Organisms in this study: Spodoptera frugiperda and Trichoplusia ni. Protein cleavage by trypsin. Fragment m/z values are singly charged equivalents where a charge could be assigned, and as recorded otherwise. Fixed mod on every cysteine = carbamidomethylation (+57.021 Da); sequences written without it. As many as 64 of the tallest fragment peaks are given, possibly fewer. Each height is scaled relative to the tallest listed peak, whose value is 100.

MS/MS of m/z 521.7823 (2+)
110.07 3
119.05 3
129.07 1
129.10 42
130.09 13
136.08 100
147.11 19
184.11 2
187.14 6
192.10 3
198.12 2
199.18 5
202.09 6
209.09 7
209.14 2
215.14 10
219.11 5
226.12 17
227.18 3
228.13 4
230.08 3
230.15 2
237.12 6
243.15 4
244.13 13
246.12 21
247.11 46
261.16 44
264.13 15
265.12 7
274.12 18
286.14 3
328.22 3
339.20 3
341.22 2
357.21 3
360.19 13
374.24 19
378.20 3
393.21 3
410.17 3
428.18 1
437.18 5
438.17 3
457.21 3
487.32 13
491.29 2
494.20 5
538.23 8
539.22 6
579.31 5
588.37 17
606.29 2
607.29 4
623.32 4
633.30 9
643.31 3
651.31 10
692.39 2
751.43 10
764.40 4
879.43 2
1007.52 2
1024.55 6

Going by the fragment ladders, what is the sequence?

The precursor m/z of 521.7823 at charge 2+ translates to a neutral mass of 1041.550 Da.

The y ladder begins at 19.018 (water plus a proton) and is read from the C-terminus:
y1 147.11: +128.09 = K
y2 261.16: +114.05 = N
y3 374.24: +113.08 = L/I
y4 487.32: +113.08 = L/I
y5 588.37: +101.05 = T
y6 751.43: +163.06 = Y
End of the y ladder to MH+: 291.13 = possibly Q + Y

Together the steps give [291.13 Da]YTLLNK, with each open stretch written as its mass. Read L as L or I.

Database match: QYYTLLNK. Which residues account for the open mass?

QY weighs 291.122, for the gap of 291.13.
Whole peptide: calculated 1041.549 Da, measured 1041.550.

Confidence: 99%
Marked peaks: 147.11 [y1]; 261.16 [y2]; 374.24 [y3]; 487.32 [y4]; 588.37 [y5]; 751.43 [y6]; 129.10 [y1-H2O]; 130.09 [y1-NH3]; 243.15 [y2-H2O]; 244.13 [y2-NH3]; 357.21 [y3-NH3]; 274.12 [b2-H2O]; 437.18 [b3-H2O]; 438.17 [b3-NH3]; 538.23 [b4-H2O]; 539.22 [b4-NH3]; 651.31 [b5-H2O]; 764.40 [b6-H2O]; 879.43 [b7-NH3]; 264.13 [a2]; 187.14 [internal TL-CO]; 199.18 [internal LL-CO]; 215.14 [internal TL]; 227.18 [internal LL]; 228.13 [internal LN]; 237.12 [internal YT-CO]; 247.11 [internal YT-H2O]; 265.12 [internal YT]; 328.22 [internal TLL]; 341.22 [internal LLN]; 360.19 [internal YTL-H2O]; 378.20 [internal YTL]; 410.17 [internal YYT-H2O]; 428.18 [internal YYT]; 491.29 [internal YTLL]; 136.08 [Y immonium]